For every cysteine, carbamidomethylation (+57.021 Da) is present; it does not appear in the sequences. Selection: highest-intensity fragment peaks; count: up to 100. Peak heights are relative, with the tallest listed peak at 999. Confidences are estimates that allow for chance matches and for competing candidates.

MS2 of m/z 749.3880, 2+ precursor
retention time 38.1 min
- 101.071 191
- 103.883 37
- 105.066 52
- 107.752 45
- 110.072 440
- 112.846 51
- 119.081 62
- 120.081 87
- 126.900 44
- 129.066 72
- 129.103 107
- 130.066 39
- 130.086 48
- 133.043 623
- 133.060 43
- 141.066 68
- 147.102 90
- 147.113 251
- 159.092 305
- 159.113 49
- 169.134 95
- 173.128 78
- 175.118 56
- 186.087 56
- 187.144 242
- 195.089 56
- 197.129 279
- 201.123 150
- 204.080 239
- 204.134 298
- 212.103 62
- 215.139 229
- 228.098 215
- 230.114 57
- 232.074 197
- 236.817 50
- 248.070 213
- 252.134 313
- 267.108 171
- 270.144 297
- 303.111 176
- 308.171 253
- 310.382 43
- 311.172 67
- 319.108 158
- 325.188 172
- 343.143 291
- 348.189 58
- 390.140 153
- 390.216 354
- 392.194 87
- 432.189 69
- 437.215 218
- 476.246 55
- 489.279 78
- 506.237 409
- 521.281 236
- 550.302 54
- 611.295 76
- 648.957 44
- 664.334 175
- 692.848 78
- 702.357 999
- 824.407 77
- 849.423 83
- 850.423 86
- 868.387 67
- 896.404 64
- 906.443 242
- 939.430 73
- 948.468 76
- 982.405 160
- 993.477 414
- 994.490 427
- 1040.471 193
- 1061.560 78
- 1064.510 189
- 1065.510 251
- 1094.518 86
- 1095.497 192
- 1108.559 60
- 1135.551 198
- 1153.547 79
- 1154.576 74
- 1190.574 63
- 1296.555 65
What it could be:
  IGHELSDGSIVWGK (near certain)
PTMs: none
Elemental formula: C67H104N18O21
Theoretical neutral mass: 1496.7623 Da
Precursor error: -0.6 ppm
Share of listed intensity explained: 22%
Backbone bonds with an ion: 10 of 13
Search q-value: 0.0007
Observed mass: 1496.761 Da
Order not shown by the fragments: S6-S9
Peak labels:
- 110.072: immonium H
- 129.103: y1-H2O
- 130.086: y1-NH3
- 147.113: y1
- 159.092: immonium W
- 204.134: y2
- 308.171: b3
- 390.216: y3
- 437.215: b4
- 489.279: y4
- 550.302: b5
- 664.334: y12^2
- 692.848: y13^2
- 896.404: b9
- 948.468: y9
- 1061.560: y10
- 1108.559: b11

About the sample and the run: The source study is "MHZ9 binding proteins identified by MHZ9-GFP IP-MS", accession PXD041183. Organism of origin: Oryza sativa. The study identifies proteins that bind the rice protein MHZ9 by immunoprecipitation and mass spectrometry. Ethylene-treated etiolated seedlings expressing GFP-MHZ9 were to be compared with wild-type seedlings as negative control. Sample details: material: etiolated seedlings; treatment: ethylene; dose: 10 μL/L; time: 8 h ethylene, 2-day-old seedlings; extract: GFP-Trap immunoprecipitation. Protein cleavage by trypsin. Spectrometer: Q Exactive.